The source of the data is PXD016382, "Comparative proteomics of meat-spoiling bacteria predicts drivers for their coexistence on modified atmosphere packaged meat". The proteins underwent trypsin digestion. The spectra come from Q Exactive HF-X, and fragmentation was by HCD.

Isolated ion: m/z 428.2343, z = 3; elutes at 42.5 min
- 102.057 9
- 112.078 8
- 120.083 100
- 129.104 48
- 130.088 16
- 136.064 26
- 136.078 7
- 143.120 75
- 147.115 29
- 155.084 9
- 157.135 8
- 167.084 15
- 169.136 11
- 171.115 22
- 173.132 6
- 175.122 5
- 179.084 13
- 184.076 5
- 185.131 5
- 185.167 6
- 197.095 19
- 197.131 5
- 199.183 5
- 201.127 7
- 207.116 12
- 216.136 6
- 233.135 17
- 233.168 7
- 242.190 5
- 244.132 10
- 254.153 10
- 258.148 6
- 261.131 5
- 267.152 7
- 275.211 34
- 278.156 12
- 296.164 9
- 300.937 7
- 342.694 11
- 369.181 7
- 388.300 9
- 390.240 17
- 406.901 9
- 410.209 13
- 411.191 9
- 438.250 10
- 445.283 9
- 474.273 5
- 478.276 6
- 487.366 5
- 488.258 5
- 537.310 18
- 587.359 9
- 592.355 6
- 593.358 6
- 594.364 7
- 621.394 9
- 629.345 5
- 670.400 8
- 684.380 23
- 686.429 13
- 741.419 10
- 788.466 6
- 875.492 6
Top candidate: M[+15.9949]LFSGEDVLKK
Confidence: 95%
Could also be: none in contention
Modifications: oxidation on M1; Chemical formula: C57H95N13O18S; Calculated mass: 1281.6639 Da; Mass error: +13.4 ppm; Bonds covered: 7 of 10; Organism: Carnobacterium divergens; Precursor neutral mass: 1281.681 Da; Stretches of unproven order: M1-L2, G5-D7
Labelled peaks:
m/z 102.057: immonium E
m/z 120.083: immonium F
m/z 129.104: y1-18
m/z 130.088: y1-17
m/z 147.115: y1
m/z 197.131: b2-64
m/z 233.135: a2
m/z 261.131: b2
m/z 275.211: y2
m/z 388.300: y3
m/z 406.901: precursor-64(3+)
m/z 438.250: y8(2+)
m/z 487.366: y4
m/z 488.258: b5-64
m/z 788.466: y7
m/z 875.492: y8